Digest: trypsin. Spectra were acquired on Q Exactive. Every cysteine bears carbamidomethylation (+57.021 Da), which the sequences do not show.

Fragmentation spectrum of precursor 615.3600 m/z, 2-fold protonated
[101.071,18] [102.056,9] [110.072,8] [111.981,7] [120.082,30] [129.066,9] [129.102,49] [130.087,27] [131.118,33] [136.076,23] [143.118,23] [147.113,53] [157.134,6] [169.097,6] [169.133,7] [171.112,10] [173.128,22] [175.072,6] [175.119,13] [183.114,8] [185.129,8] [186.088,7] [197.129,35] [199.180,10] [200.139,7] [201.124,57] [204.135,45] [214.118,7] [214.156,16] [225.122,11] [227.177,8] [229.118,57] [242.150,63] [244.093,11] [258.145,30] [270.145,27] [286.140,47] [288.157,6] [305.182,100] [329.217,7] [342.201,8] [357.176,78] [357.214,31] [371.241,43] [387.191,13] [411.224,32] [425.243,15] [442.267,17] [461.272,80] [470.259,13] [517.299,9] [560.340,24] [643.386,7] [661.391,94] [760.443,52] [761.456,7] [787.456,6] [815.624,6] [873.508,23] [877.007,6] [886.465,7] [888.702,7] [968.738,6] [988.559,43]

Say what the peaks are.
147.113: y(1) +K | 204.135: y(2) +G | 305.182: y(3) +T | 461.272: y(5) +GV | 560.340: y(6) +V | 661.391: y(7) +T | 988.559: y(10) +DLV | 129.066: b(2) +AG | 242.150: b(3) +I | 357.176: b(4) +D | 470.259: b(5) +L | 129.102: y(1)-H2O | 130.087: y(1)-NH3 | 288.157: y(3)-NH3 | 101.071: a(2) | 214.156: a(3) | 442.267: a(5) | 143.118: int GI-CO | 171.112: int GI | 173.128: int VT-CO | 183.114: int VT-H2O | 201.124: int VT | 229.118: int ID | 258.145: int TVG | 286.140: int GID | 342.201: int IDL | 357.214: int VTVG

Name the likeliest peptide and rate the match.
AGIDLVTVGVTGK
Estimated confidence: 99%

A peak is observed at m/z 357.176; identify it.
m/z 357.176: b(4), the first 4 residues (AGID), charge 1+.